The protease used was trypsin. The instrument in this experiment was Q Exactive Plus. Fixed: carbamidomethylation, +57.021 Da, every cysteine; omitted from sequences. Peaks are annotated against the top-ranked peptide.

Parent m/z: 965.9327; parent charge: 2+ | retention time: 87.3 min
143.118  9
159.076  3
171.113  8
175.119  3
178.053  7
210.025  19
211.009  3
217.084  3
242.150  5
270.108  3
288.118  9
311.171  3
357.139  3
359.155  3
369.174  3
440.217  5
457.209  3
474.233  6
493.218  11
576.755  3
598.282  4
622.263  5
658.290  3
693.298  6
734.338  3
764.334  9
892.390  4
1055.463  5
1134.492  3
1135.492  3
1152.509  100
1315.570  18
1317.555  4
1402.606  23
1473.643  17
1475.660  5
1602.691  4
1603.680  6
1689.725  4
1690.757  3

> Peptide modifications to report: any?
No, none to report.

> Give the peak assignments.
y1 at 175.119, y4 at 493.218, y5 at 622.263, y6 at 693.298, y7 at 764.334, y8 at 892.390, y9 at 1055.463, y10 at 1152.509, y10^2 at 576.755, y11 at 1315.570, y11^2 at 658.290, y12 at 1402.606, y13 at 1473.643, y14 at 1602.691, y15 at 1689.725, b2 at 171.113, b3 at 242.150, y10-18 at 1134.492, y10-17 at 1135.492, b4-18 at 311.171, b5-18 at 440.217, b7-18 at 598.282, a2 at 143.118, int. AS at 159.076, int. SE at 217.084, int. ASE-18 at 270.108, int. ASE at 288.118, int. ASEA at 359.155

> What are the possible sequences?
GIASEASYPYQAAEGTCR - 99%